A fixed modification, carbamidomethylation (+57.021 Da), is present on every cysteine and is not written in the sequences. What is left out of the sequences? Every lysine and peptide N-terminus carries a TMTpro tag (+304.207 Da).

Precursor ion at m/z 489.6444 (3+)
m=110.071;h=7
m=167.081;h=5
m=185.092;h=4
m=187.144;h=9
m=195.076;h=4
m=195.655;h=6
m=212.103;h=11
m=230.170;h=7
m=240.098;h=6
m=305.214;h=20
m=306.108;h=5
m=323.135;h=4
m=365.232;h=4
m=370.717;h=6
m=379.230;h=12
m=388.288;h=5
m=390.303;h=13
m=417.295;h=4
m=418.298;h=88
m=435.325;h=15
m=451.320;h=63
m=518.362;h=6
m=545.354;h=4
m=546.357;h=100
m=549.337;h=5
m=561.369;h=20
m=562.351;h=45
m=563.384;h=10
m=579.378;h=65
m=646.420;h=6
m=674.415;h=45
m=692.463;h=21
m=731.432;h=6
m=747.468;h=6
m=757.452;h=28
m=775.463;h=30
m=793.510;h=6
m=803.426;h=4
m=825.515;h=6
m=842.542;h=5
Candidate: LQQTLQK (secure, 99%)
Calculated monoisotopic mass: 1465.9114 Da
Precursor mass error: +0.0 ppm
Bonds covered: 6 of 6
Neutral mass: 1465.911 Da
Order not fixed by the main ion series: none
Identified fragments:
- whole tag, 305.214
- a1, 390.303
- b1, 418.298
- y1, 451.320
- a2, 518.362
- b2, 546.357
- y2-H2O, 561.369
- y2-NH3, 562.351
- y2, 579.378
- a3, 646.420
- b3, 674.415
- y3, 692.463
- a4, 747.468
- b4-H2O, 757.452
- b4, 775.463
- y4, 793.510

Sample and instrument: Sampled organism(s): Rattus norvegicus. Sample details: material: hippocampus; time: young adult (8 weeks old at start); tmt mix: ethanol gavage and water gavage rats; fraction: 13. The peptides come from proteins digested with trypsin. Acquired on Q Exactive HF.